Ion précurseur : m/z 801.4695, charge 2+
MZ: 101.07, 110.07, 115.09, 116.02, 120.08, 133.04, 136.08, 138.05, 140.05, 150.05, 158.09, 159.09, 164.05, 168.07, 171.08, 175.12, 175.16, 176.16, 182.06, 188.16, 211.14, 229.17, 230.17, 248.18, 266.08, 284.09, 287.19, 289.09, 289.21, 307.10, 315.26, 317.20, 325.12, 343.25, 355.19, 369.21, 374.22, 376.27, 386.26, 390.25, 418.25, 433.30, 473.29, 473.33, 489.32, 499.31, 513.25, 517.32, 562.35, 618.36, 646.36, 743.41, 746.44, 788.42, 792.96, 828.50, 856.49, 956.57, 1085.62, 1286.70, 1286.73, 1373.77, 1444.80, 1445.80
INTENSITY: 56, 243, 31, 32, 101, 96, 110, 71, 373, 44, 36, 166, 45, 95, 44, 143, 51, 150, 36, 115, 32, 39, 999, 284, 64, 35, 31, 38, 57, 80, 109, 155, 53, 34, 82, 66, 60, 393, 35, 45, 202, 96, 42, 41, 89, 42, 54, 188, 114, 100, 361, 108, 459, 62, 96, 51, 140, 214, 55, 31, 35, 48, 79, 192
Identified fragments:
* 230.17 = whole tag
* 746.44 = y4
* 376.27 = y1
* 646.36 = b4
* 956.57 = y6
* 418.25 = b2
* 517.32 = b3
* 159.09 = immonium W
* 317.20 = b1
* 856.49 = b6
* 562.35 = y2
* 743.41 = b5
* 618.36 = a4
* 489.32 = a3
* 289.21 = a1
* 1085.62 = y7
* 828.50 = a6
* 390.25 = a2
* 499.31 = b3-H2O
Possible peptides:
#1 [TMT6plex]-STVEPLPSWK[TMT6plex] (confidence 99%)
Elemental formula: C69[13C]8H122N14[15N]2O20
Precursor mass error: +0.9 ppm
Explained intensity: 52%
Bonds covered: 8 of 9
Protein: Calx-beta domain-containing protein (NEMVEDRAFT_v1g246781, A7SQL7)
Position in protein: 373-382
Protein's organism: Nematostella vectensis
Order not shown by the fragments: P7-S8

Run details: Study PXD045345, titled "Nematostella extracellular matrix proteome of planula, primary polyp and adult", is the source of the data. Biological source: Nematostella vectensis. Conditions of this sample: material: decellularized mesoglea (extracellular matrix). Enzymatic digestion was performed using trypsin. Instrument | Q Exactive.